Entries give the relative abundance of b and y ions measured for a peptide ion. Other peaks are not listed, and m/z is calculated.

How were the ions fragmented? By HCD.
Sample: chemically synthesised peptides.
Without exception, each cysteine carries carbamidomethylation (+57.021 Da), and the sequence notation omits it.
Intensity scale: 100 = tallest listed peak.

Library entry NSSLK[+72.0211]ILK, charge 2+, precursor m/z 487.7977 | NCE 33
147.113 44 y1+
202.082 16 b2+
260.197 69 y2+
289.114 12 b3+
343.744 3 y5++
373.281 16 y3+
402.198 7 b4+
430.776 2 y7++
573.397 100 y4+
686.481 44 y5+
773.513 54 y6+
860.545 61 y7+

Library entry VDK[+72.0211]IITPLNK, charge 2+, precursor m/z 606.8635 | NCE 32
147.113 100 y1+
215.103 7 b2+
374.240 2 y3+
415.219 31 b3+
471.293 26 y4+
499.816 2 y8++
528.303 10 b4+
557.329 2 y9++
572.340 14 y5+
641.387 1 b5+
685.424 23 y6+
742.435 1 b6+
798.508 15 y7+
998.624 4 y8+
1066.614 1 b9+
1113.651 3 y9+

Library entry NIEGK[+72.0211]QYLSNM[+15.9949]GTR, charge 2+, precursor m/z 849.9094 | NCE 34
175.119 100 y1+
228.134 29 b2+
333.188 18 y3+
357.177 20 b3+
681.298 19 y6+
794.383 23 y7+
957.446 14 y8+
1085.504 18 y9+

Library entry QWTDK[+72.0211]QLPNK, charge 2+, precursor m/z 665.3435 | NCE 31
147.113 15 y1+
261.156 13 y2+
315.145 11 b2+
358.208 100 y3+
400.237 2 y6++
416.193 3 b3+
430.201 1 b6++
457.751 2 y7++
471.293 22 y4+
508.275 3 y8++
531.220 4 b4+
599.351 8 y5+
731.336 3 b5+
799.467 14 y6+
914.494 11 y7+
972.479 1 b7+
1015.542 30 y8+
1201.621 1 y9+

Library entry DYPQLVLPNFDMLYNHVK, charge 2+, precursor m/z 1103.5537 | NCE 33
147.113 8 y1+
246.181 5 y2+
279.098 8 b2+
376.150 7 b3+
383.240 10 y3+
497.283 16 y4+
504.209 22 b4+
617.293 34 b5+
660.346 29 y5+
689.335 7 y11++
716.361 9 b6+
773.430 13 y6+
904.471 14 y7+
1019.498 8 y8+
1166.566 7 y9+
1377.662 100 y11+
1490.746 31 y12+
1589.814 13 y13+